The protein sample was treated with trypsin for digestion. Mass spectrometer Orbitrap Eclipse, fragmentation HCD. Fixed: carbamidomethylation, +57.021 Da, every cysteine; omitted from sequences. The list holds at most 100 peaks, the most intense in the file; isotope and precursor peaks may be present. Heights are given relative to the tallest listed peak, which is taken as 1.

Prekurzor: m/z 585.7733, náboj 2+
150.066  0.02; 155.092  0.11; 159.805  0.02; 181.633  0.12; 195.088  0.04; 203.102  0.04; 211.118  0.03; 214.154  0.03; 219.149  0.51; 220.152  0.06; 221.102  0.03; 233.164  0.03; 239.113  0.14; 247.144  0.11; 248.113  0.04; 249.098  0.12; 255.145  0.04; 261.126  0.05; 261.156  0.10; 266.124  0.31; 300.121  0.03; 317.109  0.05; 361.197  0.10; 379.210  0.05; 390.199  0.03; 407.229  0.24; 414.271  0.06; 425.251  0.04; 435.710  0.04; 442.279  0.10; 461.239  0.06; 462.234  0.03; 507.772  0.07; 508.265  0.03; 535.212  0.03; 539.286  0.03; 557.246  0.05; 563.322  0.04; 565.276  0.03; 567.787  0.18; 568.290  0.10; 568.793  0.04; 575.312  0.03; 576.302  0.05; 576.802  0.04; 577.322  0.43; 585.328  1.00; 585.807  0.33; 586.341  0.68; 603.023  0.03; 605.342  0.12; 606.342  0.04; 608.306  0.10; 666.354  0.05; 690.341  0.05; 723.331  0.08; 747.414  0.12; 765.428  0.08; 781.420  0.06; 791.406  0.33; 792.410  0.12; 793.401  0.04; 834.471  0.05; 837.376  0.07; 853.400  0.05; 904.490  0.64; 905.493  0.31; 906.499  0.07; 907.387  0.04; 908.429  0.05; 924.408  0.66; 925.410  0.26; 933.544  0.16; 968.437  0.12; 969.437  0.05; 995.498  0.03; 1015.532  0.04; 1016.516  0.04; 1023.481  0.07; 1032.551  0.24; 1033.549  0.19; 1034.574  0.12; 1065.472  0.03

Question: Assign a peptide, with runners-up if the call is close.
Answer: FVSNDFAENK
Certainty: 0.99
Could also be: none

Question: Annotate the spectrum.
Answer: 261.16 [y2], 390.20 [y3], 461.24 [y4], 608.31 [y5], 723.33 [y6], 837.38 [y7], 924.41 [y8], 1023.48 [y9], 247.14 [b2], 907.39 [y8-NH3], 219.15 [a2], 317.11 [int SND], 220.15 [a2 iso1], 925.41 [y8 iso1]

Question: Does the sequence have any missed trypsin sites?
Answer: The peptide contains none.

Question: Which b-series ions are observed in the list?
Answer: b2.